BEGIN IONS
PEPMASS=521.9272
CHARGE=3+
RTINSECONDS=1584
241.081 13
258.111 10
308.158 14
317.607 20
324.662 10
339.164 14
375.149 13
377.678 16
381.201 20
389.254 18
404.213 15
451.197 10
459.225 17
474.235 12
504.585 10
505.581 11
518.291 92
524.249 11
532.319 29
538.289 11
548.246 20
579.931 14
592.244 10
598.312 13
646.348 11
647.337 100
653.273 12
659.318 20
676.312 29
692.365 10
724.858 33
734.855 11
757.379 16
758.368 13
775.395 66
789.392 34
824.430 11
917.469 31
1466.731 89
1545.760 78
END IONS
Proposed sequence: PPDHTQLQEELTR
How sure: firm, 99%
Modifications: none
Calculated monoisotopic mass: 1562.7689 Da
Mass error: -5.8 ppm
Share of listed intensity explained: 55%
Bond coverage: 7 of 12
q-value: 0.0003
Source protein: FERM, ARHGEF and pleckstrin domain-containing protein 1 (Farp1, F8VPU2)
Residues: 121-133
Assigned peaks: 258.111 internal QE, 389.254 y3, 451.197 internal PDHT, 459.225 b8++, 518.291 y4, 548.246 b5, 647.337 y5, 676.312 b6, 724.858 y12-H2O++, 757.379 y6-H2O, 758.368 y6-NH3, 775.395 y6, 789.392 b7, 1466.731 y12

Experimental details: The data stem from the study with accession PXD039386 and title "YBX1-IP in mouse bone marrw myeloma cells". In terms of species, the sample is from Mus musculus. The sample: material: bone marrow myeloma cells; treatment: immunoprecipitation with anti-YBX1 antibody; extract: YBX1 immunoprecipitate, in-gel trypsin digest. The protease here was trypsin. Instrument: Q Exactive HF (fragmentation by CID).